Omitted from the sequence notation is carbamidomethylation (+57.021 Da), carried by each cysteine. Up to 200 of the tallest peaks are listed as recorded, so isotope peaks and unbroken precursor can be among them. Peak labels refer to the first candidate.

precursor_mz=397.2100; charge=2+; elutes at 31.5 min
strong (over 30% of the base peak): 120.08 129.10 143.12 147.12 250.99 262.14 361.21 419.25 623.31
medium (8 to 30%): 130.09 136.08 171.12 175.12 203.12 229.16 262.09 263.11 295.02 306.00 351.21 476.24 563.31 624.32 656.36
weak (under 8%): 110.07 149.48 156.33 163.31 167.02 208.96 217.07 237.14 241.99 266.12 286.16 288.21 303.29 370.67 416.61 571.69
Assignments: y1 147.12, y2 262.14, y3 361.21, y4 476.24, y5 623.31, b2 171.12, y1-H2O 129.10, y1-NH3 130.09, a2 143.12, internal-FD 263.11, immonium F 120.08, y5 M+1 624.32
Candidate: AVFDVDK
P(correct): 0.85
Lower-ranked matches: anything else 0.15
PTMs: none
Precursor mass error: +4.6 ppm
Explained intensity: 56%
Cleavages seen: 5 of 6
Observed mass: 792.405 Da
Order not fixed by the main ion series: A1-V2

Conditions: Sample from Homo sapiens. Proteins were proteolysed with trypsin. Fragmentation was carried out by HCD.